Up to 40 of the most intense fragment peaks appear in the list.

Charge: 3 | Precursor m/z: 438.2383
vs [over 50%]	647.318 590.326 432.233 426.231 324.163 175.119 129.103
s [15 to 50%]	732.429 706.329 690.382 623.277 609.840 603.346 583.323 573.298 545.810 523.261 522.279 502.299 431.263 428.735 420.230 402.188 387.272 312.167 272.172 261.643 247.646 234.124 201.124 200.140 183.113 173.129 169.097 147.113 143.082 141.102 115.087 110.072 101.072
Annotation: 110.07: immonium H; 175.12: y1; 261.64: b4++; 312.17: b5++; 387.27: y3; 432.23: precursor-H2O+++; 502.30: y4; 522.28: b4; 603.35: y5; 690.38: y6
Suggested sequence: LRDHTSTDLVR, 99%
Molecular formula: C54H93N19O19; Calculated mass: 1311.6895 Da; Precursor error: +2.7 ppm; Matched intensity: 29%; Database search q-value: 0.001; Neutral mass: 1311.693 Da; Peptide ends: one end was not made by the enzyme

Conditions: Conditions of this sample: organism: Synechococcus; treatment: cyanophage infection. Digestion enzyme: trypsin. Instrument and fragmentation method: Q Exactive, HCD.